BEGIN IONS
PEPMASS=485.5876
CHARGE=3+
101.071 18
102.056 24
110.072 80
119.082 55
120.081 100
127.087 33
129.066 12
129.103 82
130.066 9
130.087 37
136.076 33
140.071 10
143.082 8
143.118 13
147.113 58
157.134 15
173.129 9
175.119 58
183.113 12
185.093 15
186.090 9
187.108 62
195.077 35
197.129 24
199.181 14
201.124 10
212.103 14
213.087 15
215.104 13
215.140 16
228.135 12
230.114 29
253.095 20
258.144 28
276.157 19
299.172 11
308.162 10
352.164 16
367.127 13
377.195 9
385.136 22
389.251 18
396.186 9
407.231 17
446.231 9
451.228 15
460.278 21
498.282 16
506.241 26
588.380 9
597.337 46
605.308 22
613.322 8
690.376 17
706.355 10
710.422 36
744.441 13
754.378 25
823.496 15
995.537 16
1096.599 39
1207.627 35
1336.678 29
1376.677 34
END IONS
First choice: TQETD[Carbamidomethyl]LLHAIEK
ID confidence: 85%
Competing matches: another sequence or form (confidence 15%)
Elemental formula: C62H103N17O23; Monoisotopic mass: 1453.7413 Da; Error: -0.2 ppm; Precursor neutral mass: 1453.741 Da
Fragment matches: [(147.113, "y1+"), (276.157, "y2+"), (460.278, "y4+"), (597.337, "y5+"), (299.172, "y5++"), (710.422, "y6+"), (823.496, "y7+"), (498.282, "y8++"), (1096.599, "y9+"), (613.322, "y10++"), (230.114, "b2+"), (129.103, "y1-H2O+"), (130.087, "y1-NH3+"), (258.144, "y2-H2O+"), (130.066, "y2-NH3++"), (1207.627, "y10-H2O+"), (1336.678, "y11-NH3+"), (212.103, "b2-H2O+"), (213.087, "b2-NH3+"), (451.228, "int HAIE"), (101.071, "imm. Q"), (102.056, "imm. E"), (110.072, "imm. H")]

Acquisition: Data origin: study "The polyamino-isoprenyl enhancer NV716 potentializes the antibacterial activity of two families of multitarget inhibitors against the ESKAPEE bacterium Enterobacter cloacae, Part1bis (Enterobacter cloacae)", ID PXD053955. Sample source (organism): Enterobacter cloacae. Recorded for this sample: strain: ATCC 23355; material: cell lysate; extract: streptavidin enrichment of click-labelled proteins. The digest was prepared with trypsin. Acquisition instrument: Q Exactive Plus. The software merged each recognised isotope cluster into one peak at charge 1.